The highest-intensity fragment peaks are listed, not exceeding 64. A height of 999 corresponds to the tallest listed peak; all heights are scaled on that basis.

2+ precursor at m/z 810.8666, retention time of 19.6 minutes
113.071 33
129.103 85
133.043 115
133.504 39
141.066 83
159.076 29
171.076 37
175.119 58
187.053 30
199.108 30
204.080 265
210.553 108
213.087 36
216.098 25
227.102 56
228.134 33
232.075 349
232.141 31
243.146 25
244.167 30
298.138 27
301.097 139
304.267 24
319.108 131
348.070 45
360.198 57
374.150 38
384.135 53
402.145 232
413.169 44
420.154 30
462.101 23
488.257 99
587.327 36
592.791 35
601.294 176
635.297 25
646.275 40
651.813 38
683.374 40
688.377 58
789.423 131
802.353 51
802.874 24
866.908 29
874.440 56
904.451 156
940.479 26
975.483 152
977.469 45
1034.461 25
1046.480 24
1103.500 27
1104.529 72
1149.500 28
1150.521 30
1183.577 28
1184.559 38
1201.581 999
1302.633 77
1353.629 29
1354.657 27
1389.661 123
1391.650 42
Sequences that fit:
1) C[Carbamidomethyl]ASTPEADTTVQQGR [almost certain, 99%]
Modifications: carbamidomethylation on C1
Chemical formula: C63H105N21O27S
Theoretical neutral mass: 1619.7209 Da
Precursor mass error: -1.4 ppm
Explained intensity: 77%
Bond coverage: 13 of 14
From protein: RNA recognition motif-containing protein (TGGT1_223855, S7WBY7)
Position in protein: 411-425
Observed mass: 1619.719 Da
Residues whose order the peaks leave open: C1-A2
Ions assigned: y1 at 175.119 | y2 at 232.141 | y3 at 360.198 | y4 at 488.257 | y5 at 587.327 | y6 at 688.377 | y7 at 789.423 | y8 at 904.451 | y9 at 975.483 | y10 at 1104.529 | y11 at 1201.581 | y11++ at 601.294 | y12 at 1302.633 | y12++ at 651.813 | y13 at 1389.661 | b2 at 232.075 | b3 at 319.108 | b4 at 420.154 | y11-H2O at 1183.577 | y11-NH3 at 1184.559 | b3-H2O at 301.097 | b4-H2O at 402.145 | a1 at 133.043 | a2 at 204.080 | p-NH3++ at 802.353 | AS-H2O internal at 141.066 | AS internal at 159.076 | TP internal at 199.108 | PE internal at 227.102 | VQ internal at 228.134 | PEA internal at 298.138 | PEAD internal at 413.169

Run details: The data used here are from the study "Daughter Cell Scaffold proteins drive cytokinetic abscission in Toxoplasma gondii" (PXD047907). Sample origin: Toxoplasma gondii GT1. Sample details: material: tachyzoites. Peptides were produced with trypsin as the protease. Tandem mass spectra were obtained on Q Exactive.